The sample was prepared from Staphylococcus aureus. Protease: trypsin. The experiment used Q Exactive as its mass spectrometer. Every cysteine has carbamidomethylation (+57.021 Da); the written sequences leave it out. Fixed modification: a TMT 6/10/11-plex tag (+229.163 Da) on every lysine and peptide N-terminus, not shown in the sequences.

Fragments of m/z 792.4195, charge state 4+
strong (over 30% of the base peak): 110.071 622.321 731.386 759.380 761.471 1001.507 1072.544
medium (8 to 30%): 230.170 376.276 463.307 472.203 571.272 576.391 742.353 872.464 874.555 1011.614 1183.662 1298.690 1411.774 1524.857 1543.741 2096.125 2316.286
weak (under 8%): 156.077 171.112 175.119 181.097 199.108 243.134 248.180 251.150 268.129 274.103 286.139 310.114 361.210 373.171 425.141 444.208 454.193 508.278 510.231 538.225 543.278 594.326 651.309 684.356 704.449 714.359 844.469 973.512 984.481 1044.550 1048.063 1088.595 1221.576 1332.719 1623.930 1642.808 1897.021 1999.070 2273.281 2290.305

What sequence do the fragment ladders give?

The precursor appears at m/z 792.4195 with charge 4+; its neutral mass is 3165.649 Da.

We read the y series from the C-terminus, starting from water plus a proton (19.018):
y1 376.276: +357.258 = K(+229.16)
y2 463.307: +87.031 = S
y3 576.391: +113.084 = L/I
y4 704.449: +128.058 = Q
y5 761.471: +57.022 = G
y6 874.555: +113.084 = L/I
y7 1011.614: +137.059 = H
y9 1183.662: +172.048 = a gap consistent with D + G
y10 1298.690: +115.028 = D
y11 1411.774: +113.084 = L/I
y12 1524.857: +113.083 = L/I
y13 1623.930: +99.073 = V
y ion 1897.021: +273.091 = a gap, not read here
Last y ion to whole peptide (MH+): 1269.64 = a gap, not read here

In the b series, reading runs from the N-terminus and begins at a proton (1.007):
b1 361.210: +360.203 = M with the terminal +229.16
b2 508.278: +147.068 = F
b3 622.321: +114.043 = N
b4 759.380: +137.059 = H
b5 872.464: +113.084 = L/I
b6 1001.507: +129.043 = E
b7 1072.544: +71.037 = A
b ion 1543.741: +471.197 = a gap, not read here
b ion 1642.808: +99.067 = V

Given the precursor mass, the b ion at 1072.544 and the y ion at 1897.021 break bonds that are 198.10 apart: a gap consistent with P + T

These singly charged ions give only part of the sequence: MFNHLEA[198.10][273.091]VLLD[172.048]HLGQLSK. Each L may be isoleucine.

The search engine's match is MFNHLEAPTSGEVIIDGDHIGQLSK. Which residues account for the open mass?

Gap 198.10 -> PT (198.100)
Gap 273.091 -> SGE (273.096)
Gap 172.048 -> GD (172.048)
Its calculated mass is 3165.653 Da, and the precursor gives 3165.649.

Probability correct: 99%
Labelled peaks: b_4+ 759.38, imm. H 110.07, b_3+ 622.32, y_5+ 761.47, b_6+ 1001.51, b_7+ 1072.54, a_4+ 731.39, b_5+ 872.46, y_2+ 463.31, y_6+ 874.56, y_3+ 576.39, y_9+ 1183.66, y_7+ 1011.61, y_10+ 1298.69, intact tag 230.17, internal-PTSGE 472.20, y_11+ 1411.77, y_1+ 376.28, internal-PTSGEV 571.27, y_12+ 1524.86, b_12+ 1543.74, b_4-NH3+ 742.35, a_5+ 844.47, y_4+ 704.45, internal-IG 171.11, b_2+ 508.28, internal-PTS 286.14, internal-PT 199.11, internal-SGEV 373.17, a_6+ 973.51, internal-GDH 310.11, internal-SGE 274.10, internal-PTS-H2O 268.13, y_18++ 1048.06, internal-LE 243.13, b_1+ 361.21, a_3+ 594.33, b_13+ 1642.81, y_13+ 1623.93, y_16+ 1897.02, b_6-NH3+ 984.48, internal-DGDH 425.14, internal-HL 251.15, a_7+ 1044.55, internal-PT-H2O 181.10